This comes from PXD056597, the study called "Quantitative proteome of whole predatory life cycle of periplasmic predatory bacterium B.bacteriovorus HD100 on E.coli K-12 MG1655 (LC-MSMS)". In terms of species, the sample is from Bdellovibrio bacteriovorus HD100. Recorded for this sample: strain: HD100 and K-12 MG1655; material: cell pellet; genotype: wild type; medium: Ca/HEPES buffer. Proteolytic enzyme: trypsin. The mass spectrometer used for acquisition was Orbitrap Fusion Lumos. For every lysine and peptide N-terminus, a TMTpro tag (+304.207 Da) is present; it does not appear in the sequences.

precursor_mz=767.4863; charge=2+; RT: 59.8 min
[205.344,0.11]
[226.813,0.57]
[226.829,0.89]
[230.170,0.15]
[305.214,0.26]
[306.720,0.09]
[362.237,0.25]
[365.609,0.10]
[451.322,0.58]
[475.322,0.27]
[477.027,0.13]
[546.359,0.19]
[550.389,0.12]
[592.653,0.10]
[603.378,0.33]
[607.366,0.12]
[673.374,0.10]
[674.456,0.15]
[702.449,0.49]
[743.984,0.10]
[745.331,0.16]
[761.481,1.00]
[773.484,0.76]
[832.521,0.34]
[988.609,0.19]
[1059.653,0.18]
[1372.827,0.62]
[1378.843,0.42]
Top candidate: GIAGVAPNVK (0.99)
Modifications: only the fixed ones; Calculated monoisotopic mass: 1532.9536 Da; Bond coverage: 8 of 9; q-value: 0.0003; Source protein: Protease (Bd3087, Q6MIR3); Protein positions: 249-258; Taxon: Bdellovibrio bacteriovorus; Observed mass: 1532.958 Da; Order taken from the database: P7-N8
Peak labels: 305.214 = tag ion | 362.237 = b1 | 451.322 = y1 | 475.322 = b2 | 546.359 = b3 | 550.389 = y2 | 603.378 = b4 | 674.456 = a5 | 702.449 = b5 | 761.481 = y4 | 773.484 = b6 | 832.521 = y5 | 988.609 = y7 | 1059.653 = y8